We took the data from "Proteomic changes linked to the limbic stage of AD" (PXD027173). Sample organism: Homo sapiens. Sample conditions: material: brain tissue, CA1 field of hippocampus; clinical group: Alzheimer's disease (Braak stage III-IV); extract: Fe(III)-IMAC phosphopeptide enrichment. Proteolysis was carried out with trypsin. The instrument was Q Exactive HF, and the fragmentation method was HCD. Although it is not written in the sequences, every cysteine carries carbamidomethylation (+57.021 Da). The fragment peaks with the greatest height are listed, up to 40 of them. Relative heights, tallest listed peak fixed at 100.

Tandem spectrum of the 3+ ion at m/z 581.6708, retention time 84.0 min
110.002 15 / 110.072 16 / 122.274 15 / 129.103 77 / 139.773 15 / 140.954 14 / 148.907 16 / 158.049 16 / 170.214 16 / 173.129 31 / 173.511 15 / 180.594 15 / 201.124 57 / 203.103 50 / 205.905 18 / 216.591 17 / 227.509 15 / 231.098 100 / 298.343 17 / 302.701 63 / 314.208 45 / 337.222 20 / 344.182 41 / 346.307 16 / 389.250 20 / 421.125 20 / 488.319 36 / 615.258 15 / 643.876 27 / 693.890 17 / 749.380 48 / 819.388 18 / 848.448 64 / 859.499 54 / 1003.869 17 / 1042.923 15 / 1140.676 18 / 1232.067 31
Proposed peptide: TELLKDAIGEGKVTLR, strong, 90%
Molecular formula: C76H135N21O25
Mass error: -1.9 ppm
Bond coverage: 7 of 15
Residues whose order the peaks leave open: T1-E2, K5-I8, G9-E10, G11-K12, T14-R16
Peak identities: y3 389.250 | y4 488.319 | y6^2 337.222 | y8 859.499 | y12^2 643.876 | b2 231.098 | b3 344.182 | a2 203.103 | internal VTL 314.208